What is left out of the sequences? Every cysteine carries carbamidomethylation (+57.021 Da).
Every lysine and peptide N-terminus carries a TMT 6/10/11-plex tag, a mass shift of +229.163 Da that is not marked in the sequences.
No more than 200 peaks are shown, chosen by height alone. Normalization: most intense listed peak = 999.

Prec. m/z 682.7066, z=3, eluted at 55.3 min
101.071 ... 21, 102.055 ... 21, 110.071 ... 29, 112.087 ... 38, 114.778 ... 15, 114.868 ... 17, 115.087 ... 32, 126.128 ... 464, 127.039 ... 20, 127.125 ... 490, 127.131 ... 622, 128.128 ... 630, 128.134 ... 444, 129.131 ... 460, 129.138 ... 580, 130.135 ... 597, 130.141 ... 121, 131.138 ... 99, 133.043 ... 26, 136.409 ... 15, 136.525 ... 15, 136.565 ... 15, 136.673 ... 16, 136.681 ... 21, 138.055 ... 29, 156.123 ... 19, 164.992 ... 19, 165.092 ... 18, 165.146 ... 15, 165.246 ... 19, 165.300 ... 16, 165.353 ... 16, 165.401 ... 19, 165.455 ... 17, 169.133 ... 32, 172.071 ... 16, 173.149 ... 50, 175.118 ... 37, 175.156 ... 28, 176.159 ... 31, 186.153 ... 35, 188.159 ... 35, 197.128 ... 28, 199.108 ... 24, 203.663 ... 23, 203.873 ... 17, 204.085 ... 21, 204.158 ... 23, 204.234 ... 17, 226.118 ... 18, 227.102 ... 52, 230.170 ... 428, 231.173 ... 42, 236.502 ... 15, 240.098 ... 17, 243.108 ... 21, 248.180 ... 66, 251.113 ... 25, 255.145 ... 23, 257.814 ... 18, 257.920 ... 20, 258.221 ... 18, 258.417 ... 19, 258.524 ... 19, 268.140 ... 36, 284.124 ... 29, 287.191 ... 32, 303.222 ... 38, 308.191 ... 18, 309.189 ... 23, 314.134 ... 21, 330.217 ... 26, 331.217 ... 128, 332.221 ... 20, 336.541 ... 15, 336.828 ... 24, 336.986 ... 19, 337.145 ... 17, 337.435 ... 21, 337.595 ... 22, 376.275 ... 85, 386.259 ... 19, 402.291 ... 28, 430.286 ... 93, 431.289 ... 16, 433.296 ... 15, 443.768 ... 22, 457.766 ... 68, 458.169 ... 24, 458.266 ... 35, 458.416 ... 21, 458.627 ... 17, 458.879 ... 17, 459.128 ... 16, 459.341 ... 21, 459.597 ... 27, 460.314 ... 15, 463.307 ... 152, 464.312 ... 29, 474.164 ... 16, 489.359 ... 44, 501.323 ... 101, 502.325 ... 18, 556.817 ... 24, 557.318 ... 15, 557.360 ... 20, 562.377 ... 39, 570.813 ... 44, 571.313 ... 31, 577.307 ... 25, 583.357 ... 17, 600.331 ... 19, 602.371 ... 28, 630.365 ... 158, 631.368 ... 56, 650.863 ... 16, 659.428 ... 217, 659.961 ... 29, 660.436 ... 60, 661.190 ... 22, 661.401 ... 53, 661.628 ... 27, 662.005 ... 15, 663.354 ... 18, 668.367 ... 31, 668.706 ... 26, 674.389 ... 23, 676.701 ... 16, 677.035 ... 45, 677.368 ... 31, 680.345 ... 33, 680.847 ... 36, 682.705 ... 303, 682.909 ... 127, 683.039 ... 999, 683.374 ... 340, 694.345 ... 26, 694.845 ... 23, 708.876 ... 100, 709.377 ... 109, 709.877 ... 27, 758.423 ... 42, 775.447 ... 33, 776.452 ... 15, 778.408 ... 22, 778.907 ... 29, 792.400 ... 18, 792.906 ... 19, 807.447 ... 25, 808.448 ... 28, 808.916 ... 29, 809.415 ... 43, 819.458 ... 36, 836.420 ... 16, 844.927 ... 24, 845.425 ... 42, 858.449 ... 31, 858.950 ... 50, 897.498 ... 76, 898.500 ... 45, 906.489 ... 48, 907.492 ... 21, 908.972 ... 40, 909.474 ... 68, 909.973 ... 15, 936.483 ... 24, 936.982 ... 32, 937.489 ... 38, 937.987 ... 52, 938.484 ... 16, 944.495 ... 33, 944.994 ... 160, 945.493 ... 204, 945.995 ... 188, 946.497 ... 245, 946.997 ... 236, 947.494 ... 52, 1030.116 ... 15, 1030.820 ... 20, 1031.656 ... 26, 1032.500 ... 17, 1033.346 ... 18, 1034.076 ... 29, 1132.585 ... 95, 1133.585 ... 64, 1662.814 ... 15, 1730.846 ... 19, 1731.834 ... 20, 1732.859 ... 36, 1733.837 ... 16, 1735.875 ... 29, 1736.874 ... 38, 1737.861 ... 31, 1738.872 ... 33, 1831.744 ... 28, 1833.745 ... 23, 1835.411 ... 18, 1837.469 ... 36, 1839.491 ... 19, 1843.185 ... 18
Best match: TVAEQRPESCPVSK, very strong, 99%
PTMs: only the fixed ones | Precursor error: -0.1 ppm | Explained intensity: 58% | Cleavages seen: 12 of 13 | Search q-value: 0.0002 | Organism: Mus musculus | Precursor neutral mass: 2045.098 Da | Order taken from the database: P7-E8
Annotation:
376.275	y1
463.307	y2
562.377	y3
659.428	y4
330.217	y4^2+
819.458	y5
906.489	y6
1132.585	y8
708.876	y10^2+
808.916	y12^2+
858.449	y13^2+
331.217	b1
430.286	b2
501.323	b3
630.365	b4
758.423	b5
457.766	b6^2+
570.813	b8^2+
694.345	b10^2+
792.400	b12^2+
897.498	b6-NH3
303.222	a1
402.291	a2
602.371	a4
676.701	precursor-H2O^3+
677.035	precursor-NH3^3+
682.705	precursor^3+
314.134	PES internal
474.164	PESC internal
101.071	immonium Q
102.055	immonium E
112.087	immonium R-NH3
133.043	immonium C(cam)
230.170	tag ion
126.128	tag reporter
127.125	tag reporter
127.131	tag reporter
128.128	tag reporter
128.134	tag reporter
129.131	tag reporter
129.138	tag reporter
130.135	tag reporter
130.141	tag reporter
131.138	tag reporter
231.173	tag ion iso1
332.221	b1 iso1
431.289	b2 iso1
458.266	b6^2+ iso1
464.312	y2 iso1
502.325	b3 iso1
571.313	b8^2+ iso1
631.368	b4 iso1
660.436	y4 iso1
677.368	precursor-NH3^3+ iso1
694.845	b10^2+ iso1
709.377	y10^2+ iso1
709.877	y10^2+ iso2
792.906	b12^2+ iso1
809.415	y12^2+ iso1
858.950	y13^2+ iso1
898.500	b6-NH3 iso1
907.492	y6 iso1
1133.585	y8 iso1

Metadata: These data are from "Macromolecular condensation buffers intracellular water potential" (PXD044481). The sample under study is from Mus musculus. The sample: material: primary lung fibroblasts; tmt channels: control, hypoosmotic, hyperosmotic, low temperature, high temperature (duplicates) mixed in one run. The protease here was trypsin. Instrument = Q Exactive; fragmentation = HCD.